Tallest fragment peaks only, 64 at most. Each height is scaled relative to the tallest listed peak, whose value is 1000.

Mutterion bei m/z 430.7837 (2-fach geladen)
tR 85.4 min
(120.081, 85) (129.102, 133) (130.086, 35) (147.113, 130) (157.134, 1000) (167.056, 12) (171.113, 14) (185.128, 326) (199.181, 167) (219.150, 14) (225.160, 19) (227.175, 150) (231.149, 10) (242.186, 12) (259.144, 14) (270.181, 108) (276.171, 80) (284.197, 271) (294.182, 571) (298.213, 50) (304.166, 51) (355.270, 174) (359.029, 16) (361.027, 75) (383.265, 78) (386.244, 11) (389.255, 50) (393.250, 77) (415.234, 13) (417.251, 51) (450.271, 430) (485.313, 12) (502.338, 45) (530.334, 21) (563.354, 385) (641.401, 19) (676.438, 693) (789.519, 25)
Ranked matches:
1. AILLGVFK | 0.99
Theoretical neutral mass: 859.5531 Da; Error: -0.3 ppm; Explained intensity: 90%; Backbone bonds with an ion: 7 of 7; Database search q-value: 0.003; From protein: Cytosol aminopeptidase (g.23098, A0A1B6G7K8); Measured neutral mass: 859.553 Da; Cleavage: one end was not made by the enzyme; Residues whose order the peaks leave open: none
Assignments: F immonium = 120.081; y1-H2O = 129.102; y1-NH3 = 130.086; y1 = 147.113; a2 = 157.134; internal-LG = 171.113; b2 = 185.128; internal-IL-CO = 199.181; internal-IL = 227.175; internal-LGV = 270.181; y2-H2O = 276.171; internal-LLG = 284.197; y2 = 294.182; b3 = 298.213; internal-GVF = 304.166; internal-LLGV = 383.265; y3 = 393.250; internal-LGVF = 417.251; y4 = 450.271; y5 = 563.354; y6 = 676.438; y7 = 789.519

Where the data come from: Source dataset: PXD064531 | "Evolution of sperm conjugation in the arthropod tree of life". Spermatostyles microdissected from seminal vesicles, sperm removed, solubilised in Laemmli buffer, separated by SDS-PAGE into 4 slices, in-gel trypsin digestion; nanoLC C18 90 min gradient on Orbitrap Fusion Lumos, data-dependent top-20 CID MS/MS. Sample conditions: organism: Cuerna striata; material: spermatostyles (pooled from several males); extract: SDS-PAGE gel slice, in-gel tryptic digest; fraction: gel slice 4. Proteins were proteolysed with trypsin. Instrument = Orbitrap Fusion Lumos.